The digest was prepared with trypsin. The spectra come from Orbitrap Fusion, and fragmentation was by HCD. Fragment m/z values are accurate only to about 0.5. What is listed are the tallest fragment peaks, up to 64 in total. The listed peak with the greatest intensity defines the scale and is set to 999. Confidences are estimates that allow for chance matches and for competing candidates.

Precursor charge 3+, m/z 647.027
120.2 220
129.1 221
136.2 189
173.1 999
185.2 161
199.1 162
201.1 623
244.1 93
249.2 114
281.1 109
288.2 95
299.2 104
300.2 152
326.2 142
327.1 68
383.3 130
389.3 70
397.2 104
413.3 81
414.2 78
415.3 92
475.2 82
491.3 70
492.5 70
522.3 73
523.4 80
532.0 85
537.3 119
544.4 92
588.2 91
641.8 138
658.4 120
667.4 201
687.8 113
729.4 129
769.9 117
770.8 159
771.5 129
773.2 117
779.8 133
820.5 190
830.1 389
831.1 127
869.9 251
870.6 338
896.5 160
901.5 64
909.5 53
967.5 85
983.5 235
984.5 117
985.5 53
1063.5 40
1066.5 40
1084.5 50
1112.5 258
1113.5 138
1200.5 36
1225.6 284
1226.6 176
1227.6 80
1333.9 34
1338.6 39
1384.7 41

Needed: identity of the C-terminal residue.
That is lysine (K).

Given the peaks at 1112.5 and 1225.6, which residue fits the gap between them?
The gap comes to 113.1. The residue that fits is leucine or isoleucine (L/I), residue mass 113.1.

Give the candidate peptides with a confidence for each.
TVVVTTILESPYVMMKK [99%]

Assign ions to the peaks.
537.3 y4; 896.5 y7 +PYV; 983.5 y8 +S; 1112.5 y9 +E; 1225.6 y10 +L; 1338.6 y11 +I; 770.8 y13 2+ +TT; 820.5 y14 2+ +V; 869.9 y15 2+ +V; 201.1 b2 +TV; 300.2 b3 +V; 522.3 b10 2+; 129.1 y1-H2O; 389.3 y3-NH3; 1384.7 b13-H2O; 173.1 a2; 136.2 Y immonium; 984.5 y8 isotope; 1113.5 y9 isotope; 1226.6 y10 isotope

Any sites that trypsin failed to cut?
1: after K16.

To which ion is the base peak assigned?
m/z 173.1 is assigned as a2, that is, the first 2 residues (TV), charge 1+, minus CO.